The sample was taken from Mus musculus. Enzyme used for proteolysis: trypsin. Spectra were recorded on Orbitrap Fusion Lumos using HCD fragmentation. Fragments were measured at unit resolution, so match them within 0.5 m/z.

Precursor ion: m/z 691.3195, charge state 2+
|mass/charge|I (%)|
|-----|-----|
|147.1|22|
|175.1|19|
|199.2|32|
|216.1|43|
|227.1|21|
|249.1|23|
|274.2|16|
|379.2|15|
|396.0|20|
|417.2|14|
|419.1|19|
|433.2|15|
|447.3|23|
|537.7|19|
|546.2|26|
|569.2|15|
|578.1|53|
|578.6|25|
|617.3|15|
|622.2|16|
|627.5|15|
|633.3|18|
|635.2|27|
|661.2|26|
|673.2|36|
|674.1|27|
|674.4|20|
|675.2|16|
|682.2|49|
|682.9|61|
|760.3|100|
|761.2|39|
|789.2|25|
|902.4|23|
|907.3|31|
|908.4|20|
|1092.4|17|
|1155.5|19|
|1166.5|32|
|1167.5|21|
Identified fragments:
| m/z | ion |
|---|---|
| 175.1 | y1 |
| 199.2 | a2 |
| 227.1 | b2 |
| 433.2 | y3 |
| 447.3 | a4 |
| 578.1 | y9++ |
| 622.2 | b5 |
| 682.2 | p-H2O++ |
| 760.3 | y6 |
| 761.2 | y6 M+1 |
| 907.3 | y7 |
| 908.4 | y7 M+1 |
| 1155.5 | y9 |
Sequence: LLTM[Oxidation]M[Oxidation]PTEEER (98%)
Precursor mass error: -1.5 ppm; Intensity explained: 41%; Protein: FH1/FH2 domain-containing protein 1 (Fhod1, Q6P9Q4); Residues: 768-778; Taxon: Mus musculus; Precursor neutral mass: 1380.624 Da